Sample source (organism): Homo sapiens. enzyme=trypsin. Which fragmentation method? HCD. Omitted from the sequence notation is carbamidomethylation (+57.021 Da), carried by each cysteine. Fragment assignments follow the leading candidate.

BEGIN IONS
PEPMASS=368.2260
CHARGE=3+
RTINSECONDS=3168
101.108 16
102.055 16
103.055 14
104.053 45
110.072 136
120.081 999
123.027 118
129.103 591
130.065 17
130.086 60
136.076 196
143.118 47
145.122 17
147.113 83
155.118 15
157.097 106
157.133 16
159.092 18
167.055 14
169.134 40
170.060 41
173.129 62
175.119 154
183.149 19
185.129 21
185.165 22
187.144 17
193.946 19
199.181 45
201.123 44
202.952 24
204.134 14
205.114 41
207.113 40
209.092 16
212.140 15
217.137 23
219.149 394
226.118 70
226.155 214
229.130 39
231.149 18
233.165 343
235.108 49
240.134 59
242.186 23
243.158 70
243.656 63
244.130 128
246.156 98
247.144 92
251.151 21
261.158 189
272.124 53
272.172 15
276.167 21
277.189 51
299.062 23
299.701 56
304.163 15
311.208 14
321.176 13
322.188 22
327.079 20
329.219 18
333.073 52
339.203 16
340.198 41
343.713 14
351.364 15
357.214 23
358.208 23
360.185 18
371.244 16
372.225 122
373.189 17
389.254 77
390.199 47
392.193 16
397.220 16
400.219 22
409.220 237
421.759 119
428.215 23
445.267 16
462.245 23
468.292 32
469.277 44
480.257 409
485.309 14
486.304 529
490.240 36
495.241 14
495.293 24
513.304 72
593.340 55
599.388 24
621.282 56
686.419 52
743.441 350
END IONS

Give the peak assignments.
120.081 imm(F), 129.103 y1-H2O, 486.304 y4, 219.149 internal FV-CO, 743.441 y7, 233.165 a2, 226.155 internal PK, 261.158 b2, 244.130 y2-NH3, 372.225 y7²⁺, 421.759 b8²⁺, 157.097 internal VG, 247.144 internal FV, 147.113 y1, 389.254 y3, 243.656 y4²⁺, 173.129 internal SI-CO, 130.086 y1-NH3, 686.419 y6, 469.277 y4-NH3, 201.123 internal SI, 340.198 internal PKN, 468.292 y4-H2O, 599.388 y5, 495.293 y9²⁺, 357.214 internal VGSI, 371.244 y3-H2O, 101.108 imm(K), 304.163 internal FVG, 343.713 y6²⁺

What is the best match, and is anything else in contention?
LFVGSIPKNK
Certainty: firm, 99%